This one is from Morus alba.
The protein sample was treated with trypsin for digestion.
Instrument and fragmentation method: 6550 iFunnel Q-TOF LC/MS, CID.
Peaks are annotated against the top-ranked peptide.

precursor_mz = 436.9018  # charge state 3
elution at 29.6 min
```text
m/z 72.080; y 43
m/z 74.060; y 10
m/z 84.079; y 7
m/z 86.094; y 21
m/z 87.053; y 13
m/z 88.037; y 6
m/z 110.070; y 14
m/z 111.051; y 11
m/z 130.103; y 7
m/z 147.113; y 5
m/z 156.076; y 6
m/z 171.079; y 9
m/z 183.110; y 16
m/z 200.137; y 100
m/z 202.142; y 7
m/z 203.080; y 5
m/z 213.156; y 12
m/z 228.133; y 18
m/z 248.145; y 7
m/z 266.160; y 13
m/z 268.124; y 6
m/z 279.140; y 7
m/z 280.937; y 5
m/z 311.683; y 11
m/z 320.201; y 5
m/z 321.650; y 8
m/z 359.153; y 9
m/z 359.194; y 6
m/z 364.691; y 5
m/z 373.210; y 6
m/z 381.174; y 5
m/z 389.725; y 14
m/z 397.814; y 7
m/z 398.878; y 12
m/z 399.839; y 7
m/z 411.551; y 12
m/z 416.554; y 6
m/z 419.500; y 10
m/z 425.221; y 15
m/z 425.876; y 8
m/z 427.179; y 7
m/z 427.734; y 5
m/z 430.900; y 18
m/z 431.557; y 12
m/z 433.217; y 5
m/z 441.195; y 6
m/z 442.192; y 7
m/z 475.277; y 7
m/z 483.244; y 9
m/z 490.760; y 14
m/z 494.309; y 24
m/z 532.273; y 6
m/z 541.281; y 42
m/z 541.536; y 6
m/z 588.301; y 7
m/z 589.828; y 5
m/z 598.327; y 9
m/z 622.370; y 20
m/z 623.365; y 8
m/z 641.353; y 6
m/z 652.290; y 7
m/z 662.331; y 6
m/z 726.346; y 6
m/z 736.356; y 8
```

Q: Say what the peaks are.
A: y1 = 147.113 | y1++ = 74.060 | y4 = 494.309 | y6 = 622.370 | y6++ = 311.683 | y8++ = 389.725 | y10++ = 490.760 | y11++ = 541.281 | b2 = 228.133 | y2-H2O = 266.160 | y11-H2O++ = 532.273 | b8-H2O = 726.346 | a2 = 200.137 | precursor-H2O+++ = 430.900 | internal SDGV = 359.153 | V immonium = 72.080 | K-NH3 immonium = 84.079 | L/I immonium = 86.094 | N immonium = 87.053 | D immonium = 88.037 | H immonium = 110.070

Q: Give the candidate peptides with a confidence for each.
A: NLTSDGVGAPIHK, 0.99

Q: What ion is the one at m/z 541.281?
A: That's y11++ at m/z 541.281, in other words the last 11 residues (TSDGVGAPIHK), charge 2+.

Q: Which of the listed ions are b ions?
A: b2.

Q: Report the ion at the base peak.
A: Identity of m/z 200.137: a2 - the first 2 residues (NL), charge 1+, minus CO.

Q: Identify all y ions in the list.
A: y1, y4, y6, y8, y10 and y11.